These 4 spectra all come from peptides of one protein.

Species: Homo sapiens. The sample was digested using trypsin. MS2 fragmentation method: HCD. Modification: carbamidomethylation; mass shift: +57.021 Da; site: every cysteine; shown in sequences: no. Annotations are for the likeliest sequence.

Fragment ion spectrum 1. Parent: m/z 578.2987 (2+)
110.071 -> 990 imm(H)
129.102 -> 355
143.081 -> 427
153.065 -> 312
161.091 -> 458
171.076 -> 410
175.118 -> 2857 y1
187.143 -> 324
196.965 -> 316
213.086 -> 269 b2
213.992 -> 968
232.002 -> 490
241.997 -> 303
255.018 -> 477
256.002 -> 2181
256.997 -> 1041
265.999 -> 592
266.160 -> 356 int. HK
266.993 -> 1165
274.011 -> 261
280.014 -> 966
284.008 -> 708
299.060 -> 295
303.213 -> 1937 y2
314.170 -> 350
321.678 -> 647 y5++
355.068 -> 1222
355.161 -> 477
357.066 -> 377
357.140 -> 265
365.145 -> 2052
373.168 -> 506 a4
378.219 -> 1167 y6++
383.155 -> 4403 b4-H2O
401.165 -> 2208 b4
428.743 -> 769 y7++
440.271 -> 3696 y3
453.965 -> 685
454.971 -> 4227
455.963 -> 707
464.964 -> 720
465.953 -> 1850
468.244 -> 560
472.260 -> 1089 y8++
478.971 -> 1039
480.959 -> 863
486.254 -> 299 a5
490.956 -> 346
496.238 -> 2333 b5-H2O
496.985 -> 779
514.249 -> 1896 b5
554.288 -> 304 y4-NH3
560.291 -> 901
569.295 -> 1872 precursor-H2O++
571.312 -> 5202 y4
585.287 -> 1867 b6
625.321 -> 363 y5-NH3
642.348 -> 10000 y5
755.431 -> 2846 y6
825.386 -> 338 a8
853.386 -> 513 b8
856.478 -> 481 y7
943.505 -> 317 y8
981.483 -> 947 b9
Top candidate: [Gln->pyro-Glu]-QTSTLAMHKR (very high, 99%)

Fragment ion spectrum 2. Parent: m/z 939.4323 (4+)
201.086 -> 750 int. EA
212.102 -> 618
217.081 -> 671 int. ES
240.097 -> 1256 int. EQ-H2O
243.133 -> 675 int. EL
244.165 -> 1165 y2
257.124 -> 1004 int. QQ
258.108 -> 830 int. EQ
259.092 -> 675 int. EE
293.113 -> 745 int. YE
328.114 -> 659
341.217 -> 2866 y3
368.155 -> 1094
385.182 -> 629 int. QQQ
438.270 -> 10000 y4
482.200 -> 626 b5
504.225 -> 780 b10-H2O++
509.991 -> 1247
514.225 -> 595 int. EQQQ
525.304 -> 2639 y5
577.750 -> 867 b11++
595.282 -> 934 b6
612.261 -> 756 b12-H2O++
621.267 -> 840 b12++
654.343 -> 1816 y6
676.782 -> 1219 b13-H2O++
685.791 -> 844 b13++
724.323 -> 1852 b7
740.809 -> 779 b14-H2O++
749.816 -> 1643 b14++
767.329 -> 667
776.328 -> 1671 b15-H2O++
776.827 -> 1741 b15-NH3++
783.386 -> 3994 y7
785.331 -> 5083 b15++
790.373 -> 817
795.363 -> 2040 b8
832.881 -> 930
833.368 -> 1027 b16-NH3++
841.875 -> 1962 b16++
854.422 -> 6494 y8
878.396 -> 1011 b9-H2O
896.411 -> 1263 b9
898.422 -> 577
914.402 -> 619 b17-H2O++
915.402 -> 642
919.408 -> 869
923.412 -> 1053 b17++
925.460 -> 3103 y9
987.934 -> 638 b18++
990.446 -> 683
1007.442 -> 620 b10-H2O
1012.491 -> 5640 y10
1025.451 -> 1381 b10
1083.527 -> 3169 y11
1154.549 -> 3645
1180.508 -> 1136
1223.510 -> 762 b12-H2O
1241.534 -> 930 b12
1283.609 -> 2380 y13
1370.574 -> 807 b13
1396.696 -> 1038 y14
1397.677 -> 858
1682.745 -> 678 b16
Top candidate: SAHGELEATEESEQALYEQQQLEAASAAEESPPPK (very high, 99%)

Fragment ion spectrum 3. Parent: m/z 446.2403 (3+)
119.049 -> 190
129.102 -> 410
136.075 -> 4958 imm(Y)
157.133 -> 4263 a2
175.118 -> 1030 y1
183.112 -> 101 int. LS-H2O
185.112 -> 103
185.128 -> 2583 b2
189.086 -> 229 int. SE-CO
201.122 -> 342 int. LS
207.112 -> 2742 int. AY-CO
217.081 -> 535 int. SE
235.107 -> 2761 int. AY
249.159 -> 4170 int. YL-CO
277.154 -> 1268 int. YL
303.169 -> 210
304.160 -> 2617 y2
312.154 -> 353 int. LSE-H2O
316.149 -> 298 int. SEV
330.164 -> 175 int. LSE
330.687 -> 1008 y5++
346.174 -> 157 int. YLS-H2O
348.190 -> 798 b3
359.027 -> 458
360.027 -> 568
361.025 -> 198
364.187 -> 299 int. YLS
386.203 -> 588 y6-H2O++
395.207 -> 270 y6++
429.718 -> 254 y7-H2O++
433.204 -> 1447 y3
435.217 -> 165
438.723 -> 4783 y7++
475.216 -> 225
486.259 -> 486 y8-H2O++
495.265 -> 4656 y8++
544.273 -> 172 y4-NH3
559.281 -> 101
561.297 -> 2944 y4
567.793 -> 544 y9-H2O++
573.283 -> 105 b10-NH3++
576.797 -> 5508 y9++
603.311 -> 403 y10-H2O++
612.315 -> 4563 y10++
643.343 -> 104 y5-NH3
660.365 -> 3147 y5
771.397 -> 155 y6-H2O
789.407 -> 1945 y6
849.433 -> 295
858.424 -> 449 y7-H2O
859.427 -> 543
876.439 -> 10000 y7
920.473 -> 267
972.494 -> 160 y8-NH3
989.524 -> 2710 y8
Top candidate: IAYLSEVKEER (very high, 99%)

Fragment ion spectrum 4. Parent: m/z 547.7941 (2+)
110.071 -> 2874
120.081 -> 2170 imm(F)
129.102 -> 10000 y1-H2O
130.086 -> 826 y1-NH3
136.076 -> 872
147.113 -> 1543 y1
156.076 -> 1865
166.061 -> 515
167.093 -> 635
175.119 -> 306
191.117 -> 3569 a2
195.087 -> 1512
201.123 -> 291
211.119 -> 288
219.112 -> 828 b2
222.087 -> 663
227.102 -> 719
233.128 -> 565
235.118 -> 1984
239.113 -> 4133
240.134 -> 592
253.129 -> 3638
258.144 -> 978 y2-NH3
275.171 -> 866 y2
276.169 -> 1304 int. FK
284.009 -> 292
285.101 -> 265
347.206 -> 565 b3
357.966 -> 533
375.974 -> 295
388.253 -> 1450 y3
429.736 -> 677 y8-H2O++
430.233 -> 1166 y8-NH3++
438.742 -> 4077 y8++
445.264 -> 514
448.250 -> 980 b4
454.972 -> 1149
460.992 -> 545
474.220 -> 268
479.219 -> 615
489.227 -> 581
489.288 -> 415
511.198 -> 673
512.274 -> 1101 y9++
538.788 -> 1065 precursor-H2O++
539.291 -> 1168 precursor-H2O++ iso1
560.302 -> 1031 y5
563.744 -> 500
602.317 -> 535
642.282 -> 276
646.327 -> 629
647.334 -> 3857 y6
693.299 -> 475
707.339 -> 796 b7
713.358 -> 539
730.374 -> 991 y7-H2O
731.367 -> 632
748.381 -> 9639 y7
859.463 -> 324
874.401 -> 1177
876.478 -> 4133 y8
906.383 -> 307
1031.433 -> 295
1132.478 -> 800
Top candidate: AFKTSGDLQK (very high, 99%)

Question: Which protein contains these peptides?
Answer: Zinc finger protein 76 (ZNF76, P36508).

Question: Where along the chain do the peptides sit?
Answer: AFKTSGDLQK (235-244), QTSTLAMHKR (356-365), SAHGELEATEESEQALYEQQQLEAASAAEESPPPK (366-400), IAYLSEVKEER (404-414).

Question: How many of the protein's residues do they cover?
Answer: In residues: 66 of 570, or 12%.